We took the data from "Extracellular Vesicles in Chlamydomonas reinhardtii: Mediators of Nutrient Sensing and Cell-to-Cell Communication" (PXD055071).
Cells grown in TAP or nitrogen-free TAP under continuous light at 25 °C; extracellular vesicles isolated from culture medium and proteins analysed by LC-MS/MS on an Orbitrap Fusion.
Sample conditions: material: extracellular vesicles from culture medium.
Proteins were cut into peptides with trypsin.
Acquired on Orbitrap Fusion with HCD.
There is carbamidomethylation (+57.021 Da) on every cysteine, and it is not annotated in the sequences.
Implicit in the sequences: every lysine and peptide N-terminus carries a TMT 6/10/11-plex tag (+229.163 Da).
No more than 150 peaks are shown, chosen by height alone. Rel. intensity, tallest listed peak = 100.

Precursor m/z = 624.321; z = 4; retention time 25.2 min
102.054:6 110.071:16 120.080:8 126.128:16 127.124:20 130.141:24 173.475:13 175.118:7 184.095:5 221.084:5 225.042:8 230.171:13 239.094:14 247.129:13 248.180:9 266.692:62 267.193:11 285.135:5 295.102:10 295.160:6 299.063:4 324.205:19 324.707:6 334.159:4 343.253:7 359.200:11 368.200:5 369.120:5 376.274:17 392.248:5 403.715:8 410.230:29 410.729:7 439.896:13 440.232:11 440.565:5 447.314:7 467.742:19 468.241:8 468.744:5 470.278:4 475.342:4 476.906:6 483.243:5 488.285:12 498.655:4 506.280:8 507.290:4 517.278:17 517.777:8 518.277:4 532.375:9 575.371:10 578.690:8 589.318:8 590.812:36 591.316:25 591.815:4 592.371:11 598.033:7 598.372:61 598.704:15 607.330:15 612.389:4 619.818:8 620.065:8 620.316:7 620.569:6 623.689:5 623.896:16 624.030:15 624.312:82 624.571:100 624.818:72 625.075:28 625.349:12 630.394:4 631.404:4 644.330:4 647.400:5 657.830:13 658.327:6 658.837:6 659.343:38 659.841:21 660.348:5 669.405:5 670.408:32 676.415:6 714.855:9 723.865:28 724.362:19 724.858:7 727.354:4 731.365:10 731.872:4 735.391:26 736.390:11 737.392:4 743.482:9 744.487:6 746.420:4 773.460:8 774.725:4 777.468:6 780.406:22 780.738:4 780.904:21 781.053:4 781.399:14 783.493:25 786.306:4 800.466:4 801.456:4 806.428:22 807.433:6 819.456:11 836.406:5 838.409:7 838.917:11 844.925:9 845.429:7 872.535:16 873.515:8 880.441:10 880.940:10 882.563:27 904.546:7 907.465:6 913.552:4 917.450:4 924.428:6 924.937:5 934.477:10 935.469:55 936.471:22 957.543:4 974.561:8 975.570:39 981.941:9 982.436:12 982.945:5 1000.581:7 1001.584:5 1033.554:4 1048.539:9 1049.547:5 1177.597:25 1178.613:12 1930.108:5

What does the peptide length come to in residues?
It has 17 residues.

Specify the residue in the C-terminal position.
Arginine, R.

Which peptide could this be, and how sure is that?
EFTQAEIEHFVN[Deamidated]GDDKR (firm)

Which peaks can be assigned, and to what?
imm E (102.054), imm H (110.071), imm F (120.080), reporter (126.128), reporter (127.124), reporter (130.141), y1 (175.118), intact tag (230.171), y2^2+ (266.692), y2^2+ M+1 (267.193), internal HF (285.135), y3^2+ (324.205), y3^2+ M+1 (324.707), y5^2+ (410.230), y5^2+ M+1 (410.729), y9^3+ (439.896), y9^3+ M+1 (440.232), y9^3+ M+2 (440.565), y6^2+ (467.742), y6^2+ M+1 (468.241), y6^2+ M+2 (468.744), b2 (506.280), y7^2+ (517.278), y7^2+ M+1 (517.777), y7^2+ M+2 (518.277), y2 (532.375), b3-18 (589.318), y8^2+ (590.812), y8^2+ M+1 (591.316), y8^2+ M+2 (591.815), b3 (607.330), prec-18^4+ (619.818), prec-17^4+ (620.065), prec-17^4+ M+1 (620.316), prec-17^4+ M+2 (620.569), y3 (647.400), b9^2+ (657.830), b9^2+ M+1 (658.327), y9^2+ (659.343), y9^2+ M+1 (659.841), y9^2+ M+2 (660.348), y10-18^2+ (714.855), y10^2+ (723.865), y10^2+ M+1 (724.362), y10^2+ M+2 (724.858), b10^2+ (731.365), b10^2+ M+1 (731.872), b4 (735.391), b4 M+1 (736.390), b4 M+2 (737.392), y11^2+ (780.406), y11^2+ M+1 (780.904), b5 (806.428), b5 M+1 (807.433), y5 (819.456), y12-17^2+ (836.406), b12^2+ (838.409), b12^2+ M+1 (838.917), y12^2+ (844.925), y12^2+ M+1 (845.429), y13^2+ (880.441), y13^2+ M+1 (880.940), b6-18 (917.450), b14^2+ (924.428), b14^2+ M+1 (924.937), y6 (934.477), b6 (935.469), b6 M+1 (936.471), b15^2+ (981.941), b15^2+ M+1 (982.436), b15^2+ M+2 (982.945), y7 (1033.554), b7 (1048.539), b7 M+1 (1049.547), b8 (1177.597)

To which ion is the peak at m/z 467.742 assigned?
Peak at m/z 467.742, assigned y6^2+: the last 6 residues (NGDDKR), charge 2+.